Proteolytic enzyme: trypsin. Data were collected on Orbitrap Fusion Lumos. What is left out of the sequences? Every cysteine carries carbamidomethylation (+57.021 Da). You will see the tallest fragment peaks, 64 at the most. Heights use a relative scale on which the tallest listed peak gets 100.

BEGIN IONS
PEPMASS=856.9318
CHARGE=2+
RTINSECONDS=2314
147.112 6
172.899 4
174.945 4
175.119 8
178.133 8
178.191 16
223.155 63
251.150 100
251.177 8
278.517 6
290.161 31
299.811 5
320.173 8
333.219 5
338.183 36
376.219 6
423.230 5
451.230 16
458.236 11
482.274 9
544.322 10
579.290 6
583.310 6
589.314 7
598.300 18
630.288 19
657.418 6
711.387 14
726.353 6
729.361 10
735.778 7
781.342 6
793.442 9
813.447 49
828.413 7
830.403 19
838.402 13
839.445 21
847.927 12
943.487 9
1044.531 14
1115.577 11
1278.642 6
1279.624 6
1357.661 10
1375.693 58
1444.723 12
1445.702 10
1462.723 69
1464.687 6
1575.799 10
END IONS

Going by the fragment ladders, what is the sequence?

At charge 2+, a precursor m/z of 856.9318 gives a neutral mass of 1711.849 Da.

Here is the y series, read from the C-terminus and starting from water plus a proton (19.018):
y1 147.112: +128.094 = K
y ion 458.236: +311.124 = a gap that this step does not resolve
y ion 630.288: +172.052 = a gap that could be D + G
y ion 729.361: +99.073 = V
y ion 830.403: +101.042 = T
y ion 943.487: +113.084 = L/I
y ion 1044.531: +101.044 = T
y ion 1115.577: +71.046 = A
y ion 1278.642: +163.065 = Y
y ion 1375.693: +97.051 = P
y ion 1462.723: +87.030 = S
y ion 1575.799: +113.076 = L/I
Intact peptide (MH+) less the final y ion: 137.06 = H

For the b series, read from the N-terminus and start from a proton (1.007):
b2 251.150: +250.143 = a gap that could be H + L/I
b3 338.183: +87.033 = S
b5 598.300: +260.117 = a gap that could be L/I + M(+15.99), or P + Y

These singly charged ions give only part of the sequence: HLSPYATLTV{172.052}{311.124}K. L = Leu or Ile.

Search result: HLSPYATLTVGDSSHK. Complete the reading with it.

172.052 = GD (calculated 172.048)
311.124 = SSH (calculated 311.123)
Peptide mass: 1711.853 Da (calculated).

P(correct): 99%
Annotation:
  251.150 b2
  1462.723 y14
  223.155 a2
  1375.693 y13
  338.183 b3
  830.403 y8
  630.288 y6
  598.300 b5
  1044.531 y10
  847.927 p-H2O 2+
  1444.723 y14-H2O
  458.236 y4
  1115.577 y11
  1357.661 y13-H2O
  1445.702 y14-NH3
  1575.799 y15
  729.361 y7
  943.487 y9
  320.173 b3-H2O
  147.112 y1
  1278.642 y12